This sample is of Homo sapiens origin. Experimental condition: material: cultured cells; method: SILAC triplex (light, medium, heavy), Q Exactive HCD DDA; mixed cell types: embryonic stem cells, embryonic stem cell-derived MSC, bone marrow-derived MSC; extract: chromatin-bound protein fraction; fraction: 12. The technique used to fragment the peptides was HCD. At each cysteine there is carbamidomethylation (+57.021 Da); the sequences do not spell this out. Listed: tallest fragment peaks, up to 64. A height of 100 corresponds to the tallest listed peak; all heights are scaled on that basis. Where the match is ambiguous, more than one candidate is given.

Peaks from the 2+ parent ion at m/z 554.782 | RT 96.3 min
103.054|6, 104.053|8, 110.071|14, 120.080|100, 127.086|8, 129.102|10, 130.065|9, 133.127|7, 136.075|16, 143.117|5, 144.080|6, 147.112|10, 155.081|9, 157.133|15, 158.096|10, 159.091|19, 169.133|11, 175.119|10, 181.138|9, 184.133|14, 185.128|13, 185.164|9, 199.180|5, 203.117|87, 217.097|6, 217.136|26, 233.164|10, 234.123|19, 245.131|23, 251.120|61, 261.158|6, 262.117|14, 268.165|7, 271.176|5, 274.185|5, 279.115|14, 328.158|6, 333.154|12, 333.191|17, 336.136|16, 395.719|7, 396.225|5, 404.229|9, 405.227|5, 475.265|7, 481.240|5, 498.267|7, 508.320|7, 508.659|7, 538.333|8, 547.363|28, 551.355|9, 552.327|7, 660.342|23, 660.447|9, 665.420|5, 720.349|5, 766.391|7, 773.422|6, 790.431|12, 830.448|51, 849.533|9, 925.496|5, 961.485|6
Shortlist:
- FMGLGQAAWK, 99%
Formula: C52H77N13O12S
Monoisotopic mass: 1107.5535 Da
Species: Homo sapiens
Explained peaks: 147.112 y1; 333.191 y2; 404.229 y3; 475.265 y4; 660.342 y6; 773.422 y7; 830.448 y8; 961.485 y9; 481.240 y9^2+; 279.115 b2; 336.136 b3; 129.102 y1-H2O; 251.120 a2; 328.158 internal GQAA; 104.053 immonium M; 120.080 immonium F; 159.091 immonium W